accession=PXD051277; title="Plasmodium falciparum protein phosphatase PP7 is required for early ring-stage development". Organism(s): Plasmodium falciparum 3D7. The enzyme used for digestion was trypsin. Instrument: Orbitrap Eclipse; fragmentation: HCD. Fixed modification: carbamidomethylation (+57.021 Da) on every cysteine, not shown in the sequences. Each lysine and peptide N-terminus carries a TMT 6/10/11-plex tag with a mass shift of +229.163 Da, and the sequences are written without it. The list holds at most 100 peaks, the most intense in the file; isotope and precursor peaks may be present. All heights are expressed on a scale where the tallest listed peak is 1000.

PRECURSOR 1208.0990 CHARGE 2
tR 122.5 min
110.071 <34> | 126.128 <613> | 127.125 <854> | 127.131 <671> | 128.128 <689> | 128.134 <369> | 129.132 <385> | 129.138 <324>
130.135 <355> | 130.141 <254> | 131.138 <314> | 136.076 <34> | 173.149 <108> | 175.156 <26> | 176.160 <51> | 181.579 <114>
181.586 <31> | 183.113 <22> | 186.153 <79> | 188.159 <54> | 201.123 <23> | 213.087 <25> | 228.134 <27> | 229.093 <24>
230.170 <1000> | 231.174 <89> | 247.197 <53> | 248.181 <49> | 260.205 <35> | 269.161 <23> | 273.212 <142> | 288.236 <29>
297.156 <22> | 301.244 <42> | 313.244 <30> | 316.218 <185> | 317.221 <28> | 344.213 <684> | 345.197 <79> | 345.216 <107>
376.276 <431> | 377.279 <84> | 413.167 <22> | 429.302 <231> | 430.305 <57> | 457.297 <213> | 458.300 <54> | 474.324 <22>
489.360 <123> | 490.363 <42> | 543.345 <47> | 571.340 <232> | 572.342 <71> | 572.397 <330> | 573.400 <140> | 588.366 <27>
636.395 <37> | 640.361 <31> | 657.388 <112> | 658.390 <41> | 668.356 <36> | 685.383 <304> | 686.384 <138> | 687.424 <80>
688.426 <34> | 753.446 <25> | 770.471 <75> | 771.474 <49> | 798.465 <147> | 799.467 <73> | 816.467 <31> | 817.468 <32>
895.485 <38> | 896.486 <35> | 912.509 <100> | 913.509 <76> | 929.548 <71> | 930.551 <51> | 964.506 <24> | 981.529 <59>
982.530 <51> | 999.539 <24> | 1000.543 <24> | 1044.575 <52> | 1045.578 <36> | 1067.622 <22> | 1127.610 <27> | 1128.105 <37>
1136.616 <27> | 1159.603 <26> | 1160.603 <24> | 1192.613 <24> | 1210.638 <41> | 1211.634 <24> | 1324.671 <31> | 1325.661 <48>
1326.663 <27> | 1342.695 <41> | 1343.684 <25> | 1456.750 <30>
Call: NINNLNS[+79.9663]LDDLEDM[+15.9949]IK
Certainty: firm, 99%
Modified residues: phosphorylation on S7 and oxidation on M14
Elemental formula: C93[13C]8H170N23[15N]2O38PS
Calculated monoisotopic mass: 2414.1806 Da
Error: +1.2 ppm
Explained intensity: 87%
Cleavages seen: 9 of 15
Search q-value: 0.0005
Organism: Plasmodium falciparum
Order taken from the database: S7-D13
Fragment assignments: 126.128 [reporter ion] | 127.125 [reporter ion] | 127.131 [reporter ion] | 128.128 [reporter ion] | 128.134 [reporter ion] | 129.132 [reporter ion] | 129.138 [reporter ion] | 130.135 [reporter ion] | 130.141 [reporter ion] | 131.138 [reporter ion] | 228.134 [int(IN)] | 229.093 [int(NN)] | 230.170 [tag ion] | 231.174 [tag ion M+1] | 316.218 [a1] | 317.221 [a1 M+1] | 344.213 [b1] | 345.216 [b1 M+1] | 376.276 [y1] | 377.279 [y1 M+1] | 429.302 [a2] | 430.305 [a2 M+1] | 457.297 [b2] | 458.300 [b2 M+1] | 489.360 [y2] | 490.363 [y2 M+1] | 543.345 [a3] | 571.340 [b3] | 572.342 [b3 M+1] | 572.397 [y3-CH4SO] | 573.400 [y3-CH4SO M+1] | 636.395 [y3] | 657.388 [a4] | 658.390 [a4 M+1] | 668.356 [b4-NH3] | 685.383 [b4] | 686.384 [b4 M+1] | 687.424 [y4-CH4SO] | 688.426 [y4-CH4SO M+1] | 770.471 [a5] | 771.474 [a5 M+1] | 798.465 [b5] | 799.467 [b5 M+1] | 816.467 [y5-CH4SO] | 817.468 [y5-CH4SO M+1] | 895.485 [b6-NH3] | 896.486 [b6-NH3 M+1] | 912.509 [b6] | 913.509 [b6 M+1] | 929.548 [y6-CH4SO] | 930.551 [y6-CH4SO M+1] | 981.529 [b7-H3PO4] | 982.530 [b7-H3PO4 M+1] | 1044.575 [y7-CH4SO] | 1045.578 [y7-CH4SO M+1] | 1159.603 [y8-CH4SO] | 1160.603 [y8-CH4SO M+1] | 1324.671 [b10-H3PO4]